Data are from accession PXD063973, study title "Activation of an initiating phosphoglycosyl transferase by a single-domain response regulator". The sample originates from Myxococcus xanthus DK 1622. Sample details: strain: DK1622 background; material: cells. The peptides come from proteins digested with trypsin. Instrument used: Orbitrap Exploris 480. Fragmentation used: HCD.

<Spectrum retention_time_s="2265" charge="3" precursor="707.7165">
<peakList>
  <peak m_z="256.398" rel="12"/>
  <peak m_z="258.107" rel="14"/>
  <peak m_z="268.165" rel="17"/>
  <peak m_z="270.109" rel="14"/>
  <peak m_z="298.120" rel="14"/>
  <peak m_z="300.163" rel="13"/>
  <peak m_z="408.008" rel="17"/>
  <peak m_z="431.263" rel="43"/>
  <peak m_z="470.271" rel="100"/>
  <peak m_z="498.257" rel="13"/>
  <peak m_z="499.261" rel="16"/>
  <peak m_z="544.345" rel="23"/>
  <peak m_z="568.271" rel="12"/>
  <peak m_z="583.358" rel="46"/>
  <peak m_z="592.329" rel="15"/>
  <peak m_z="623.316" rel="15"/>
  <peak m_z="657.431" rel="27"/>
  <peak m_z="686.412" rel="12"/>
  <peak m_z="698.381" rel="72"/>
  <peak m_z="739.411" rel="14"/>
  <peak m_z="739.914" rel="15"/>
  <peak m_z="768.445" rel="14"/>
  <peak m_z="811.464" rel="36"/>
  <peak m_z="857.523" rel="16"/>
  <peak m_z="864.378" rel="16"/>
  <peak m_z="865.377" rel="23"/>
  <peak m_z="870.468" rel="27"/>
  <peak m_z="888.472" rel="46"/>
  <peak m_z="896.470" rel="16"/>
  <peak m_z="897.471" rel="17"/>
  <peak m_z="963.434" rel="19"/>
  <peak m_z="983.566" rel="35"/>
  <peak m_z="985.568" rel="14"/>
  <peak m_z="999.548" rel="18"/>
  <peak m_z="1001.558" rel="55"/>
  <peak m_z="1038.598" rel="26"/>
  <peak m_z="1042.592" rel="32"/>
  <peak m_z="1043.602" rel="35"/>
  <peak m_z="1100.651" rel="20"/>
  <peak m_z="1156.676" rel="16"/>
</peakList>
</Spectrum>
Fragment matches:
y4 470.271
y5 +L 583.358
y6 +D 698.381
y7 +I 811.464
y10 +GGL 1038.598
y14^2+ 739.411
b9 897.471
b5-H2O 498.257
y14^2+ 13C 739.914
Plausible peptides:
1. SVSLEQPGVWGGLIDLPPTR, probability 0.90
Chemical formula: C96H153N25O29; Calculated monoisotopic mass: 2120.1266 Da; Cleavages seen: 7 of 19; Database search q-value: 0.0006; Protein: Polyketide synthase type I (MXAN_4529, Q1D3S6); Neutral mass: 2120.128 Da; Residues whose order the peaks leave open: S1-Q6, P7-V9, G11-L13, P17-R20